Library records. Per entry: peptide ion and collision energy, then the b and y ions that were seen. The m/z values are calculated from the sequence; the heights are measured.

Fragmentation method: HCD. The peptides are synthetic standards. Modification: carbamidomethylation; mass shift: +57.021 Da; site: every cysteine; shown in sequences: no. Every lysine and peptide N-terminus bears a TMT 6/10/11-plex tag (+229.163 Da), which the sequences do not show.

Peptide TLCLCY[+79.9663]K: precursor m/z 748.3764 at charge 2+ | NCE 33
331.218: 1.000 = b1
376.276: 0.630 = y1
444.302: 0.840 = b2
604.333: 0.640 = b3
619.305: 0.340 = y2
717.417: 0.410 = b4
779.336: 0.490 = y3
877.447: 0.240 = b5
892.420: 0.510 = y4
1052.451: 0.550 = y5
1120.477: 0.170 = b6
1165.535: 0.400 = y6

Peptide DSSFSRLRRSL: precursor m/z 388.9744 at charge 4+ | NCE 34
132.102: 0.020 = y1
266.172: 0.040 = y4²⁺
296.523: 0.020 = y7³⁺
322.714: 0.040 = y5²⁺
345.197: 1.000 = b1
345.545: 0.050 = y8³⁺
374.556: 0.020 = y9³⁺
393.554: 0.050 = b8³⁺
403.567: 0.370 = y10³⁺
432.229: 0.660 = b2
444.280: 0.080 = y7²⁺
445.588: 0.290 = b9³⁺
455.235: 0.060 = b6²⁺
474.599: 0.160 = b10³⁺
511.777: 0.010 = b7²⁺
517.815: 0.080 = y8²⁺
519.261: 0.510 = b3
561.331: 0.040 = y9²⁺
589.828: 0.040 = b8²⁺
604.847: 0.040 = y10²⁺
666.330: 0.030 = b4

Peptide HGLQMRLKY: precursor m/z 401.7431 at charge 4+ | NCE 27
182.081: 0.030 = y1
184.118: 0.200 = b1²⁺
212.629: 0.090 = b2²⁺
269.171: 0.040 = b3²⁺
318.183: 0.010 = b6³⁺
333.200: 0.040 = b4²⁺
367.229: 0.110 = b1
404.766: 0.030 = y4²⁺
424.251: 0.320 = b2
470.286: 0.300 = y5²⁺
474.964: 0.030 = b8³⁺
534.315: 1.000 = y6²⁺
537.335: 0.090 = b3
539.339: 0.050 = y2
590.857: 0.140 = y7²⁺
619.368: 0.180 = y8²⁺
652.423: 0.030 = y3
665.393: 0.020 = b4

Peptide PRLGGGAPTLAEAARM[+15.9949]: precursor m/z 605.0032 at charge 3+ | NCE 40
166.053: 0.260 = y1
242.166: 0.160 = b2²⁺
322.154: 0.030 = y2
327.223: 0.020 = b1
355.729: 0.050 = b5²⁺
384.240: 0.280 = b6²⁺
393.191: 0.080 = y3
419.758: 0.500 = b7²⁺
464.229: 0.190 = y4
468.285: 0.370 = b8²⁺
483.324: 0.040 = b2
518.809: 1.000 = b9²⁺
575.351: 0.630 = b10²⁺
593.271: 0.140 = y5
610.869: 0.630 = b11²⁺
664.308: 0.260 = y6
675.391: 0.590 = b12²⁺
710.451: 0.030 = b5
710.909: 0.220 = b13²⁺
746.428: 0.130 = b14²⁺
767.473: 0.200 = b6
777.392: 0.090 = y7
838.510: 0.490 = b7
878.440: 0.070 = y8
1036.610: 0.140 = b9
1149.694: 0.030 = b10

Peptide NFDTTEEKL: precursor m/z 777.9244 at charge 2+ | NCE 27
344.213: 0.290 = b1
489.360: 0.270 = y2
491.282: 0.160 = b2
606.308: 1.000 = b3
618.402: 0.210 = y3
707.356: 0.080 = b4
712.377: 0.520 = b8²⁺
747.445: 0.070 = y4
808.404: 0.050 = b5
848.493: 0.110 = y5
937.446: 0.170 = b6
949.540: 0.690 = y6
1064.567: 0.150 = y7
1066.489: 0.150 = b7
1211.636: 0.110 = y8

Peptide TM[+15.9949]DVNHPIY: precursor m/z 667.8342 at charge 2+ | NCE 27
182.081: 0.010 = y1
295.165: 0.050 = y2
331.218: 0.010 = b1
392.218: 0.630 = y3
472.229: 0.550 = b6²⁺
520.755: 0.170 = b7²⁺
529.277: 0.120 = y4
577.297: 0.550 = b8²⁺
593.280: 0.170 = b3
643.320: 0.020 = y5
692.349: 0.060 = b4
742.388: 0.230 = y6
806.392: 0.460 = b5
943.451: 1.000 = b6

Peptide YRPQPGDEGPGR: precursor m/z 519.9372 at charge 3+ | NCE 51
165.100: 0.033 = y3²⁺
175.119: 0.688 = y1
232.140: 0.098 = y2
275.171: 0.082 = b2²⁺
323.697: 0.049 = b3²⁺
329.193: 0.213 = y3
386.215: 1.000 = y4
387.727: 0.131 = b4²⁺
393.234: 0.574 = b1
436.253: 0.033 = b5²⁺
464.764: 0.082 = b6²⁺
515.257: 0.721 = y5
522.277: 0.951 = b7²⁺
549.335: 0.049 = b2
586.799: 0.131 = b8²⁺
615.309: 0.049 = b9²⁺
630.284: 0.082 = y6
646.387: 0.328 = b3
687.306: 0.262 = y7
774.446: 0.033 = b4
784.358: 0.361 = y8
1009.470: 0.164 = y10
1043.547: 0.082 = b7
1229.611: 0.016 = b9